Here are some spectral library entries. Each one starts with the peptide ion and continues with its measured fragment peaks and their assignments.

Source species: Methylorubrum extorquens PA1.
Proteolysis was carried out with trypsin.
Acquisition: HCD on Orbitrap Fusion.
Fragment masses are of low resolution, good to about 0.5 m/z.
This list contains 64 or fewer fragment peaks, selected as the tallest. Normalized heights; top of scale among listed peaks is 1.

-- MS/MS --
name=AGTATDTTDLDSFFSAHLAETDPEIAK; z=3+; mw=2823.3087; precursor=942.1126
          Peak m/z relative abundance                ion
--------------------------------------------------------
            120.15               0.34         immonium F
            147.16               0.28               y(1)
            186.01               0.53
            212.24               0.48
            218.16               0.29               y(2)
            255.10               0.47
            256.27               0.31
            273.17               0.30               a(4)
            283.09               0.40
            287.15               0.37
            317.75               0.42
            328.16               0.28
            332.17               0.25
            341.12               0.36
            384.08               0.30
            454.22               0.25
            486.30               0.25
            557.26               0.94               y(5)
            558.34               0.28           y(5) 13C
            559.38               0.32            y(15)³⁺
            581.20               0.39
            632.90               0.32
            716.38               0.29
            724.02               0.38
            732.02               0.33
            753.20               0.27
            761.19               0.72
            773.38               0.25               y(7)
            797.58               0.38
            813.81               0.68
            814.61               0.33
            826.55               0.34
            849.38               0.42
            853.63               0.29
            856.05               0.53
            863.44               0.60
            887.62               0.28
            893.48               0.37
            894.17               0.29
            904.57               0.42
            921.27               0.29
            924.60               0.34
            933.22               0.46
            936.41               0.69    precursor-H2O³⁺
            939.46               0.59            y(17)²⁺
            973.65               0.25               y(9)
            976.81               0.35
            977.55               0.39
            995.99               1.00            y(18)²⁺
           1012.41               0.25
           1022.26               0.26
           1032.62               0.38
           1053.75               0.73            y(19)²⁺
           1062.68               0.30              b(11)
           1089.46               0.42
           1104.28               0.64            y(20)²⁺
           1106.20               0.61
           1109.83               0.31
           1154.54               0.84            y(21)²⁺
           1161.97               0.26
           1203.48               0.36
           1253.15               0.27
           1262.88               0.67            y(23)²⁺
           1294.80               0.40              y(12)
Posterior probability: 0.99